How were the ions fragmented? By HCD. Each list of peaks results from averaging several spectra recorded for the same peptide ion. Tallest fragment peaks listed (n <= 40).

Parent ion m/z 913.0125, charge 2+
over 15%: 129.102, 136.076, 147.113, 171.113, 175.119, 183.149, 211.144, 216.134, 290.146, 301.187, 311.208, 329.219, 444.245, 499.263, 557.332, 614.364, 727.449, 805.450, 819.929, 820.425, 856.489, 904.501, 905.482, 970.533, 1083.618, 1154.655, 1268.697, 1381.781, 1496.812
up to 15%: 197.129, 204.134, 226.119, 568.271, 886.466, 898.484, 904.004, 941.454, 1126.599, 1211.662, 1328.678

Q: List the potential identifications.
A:
  SKLDLNALNELPKVDR: near certain, 99%

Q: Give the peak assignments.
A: 175.12 -> y1+; 183.15 -> int LP-CO; 211.14 -> int LP; 216.13 -> b2+; 290.15 -> y2+; 311.21 -> b3-H2O+; 329.22 -> b3+; 444.25 -> b4+; 557.33 -> b5+; 614.36 -> y5+; 727.45 -> y6+; 805.45 -> y14++; 856.49 -> y7+; 904.00 -> precursor-H2O++; 904.50 -> precursor-NH3++; 970.53 -> y8+; 1083.62 -> y9+; 1154.66 -> y10+; 1211.66 -> b11+; 1268.70 -> y11+; 1381.78 -> y12+; 1496.81 -> y13+

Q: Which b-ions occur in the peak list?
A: b2, b3, b4, b5 and b11.

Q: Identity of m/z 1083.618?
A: The ion observed at m/z 1083.618 is y9+. It represents the last 9 residues (LNELPKVDR), charge 1+.

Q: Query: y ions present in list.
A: y1, y2, y5, y6, y7, y8, y9, y10, y11, y12, y13 and y14.

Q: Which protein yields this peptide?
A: Phosphoadenosine 5'-phosphosulfate reductase (cysH, P17854), residues 2 to 17.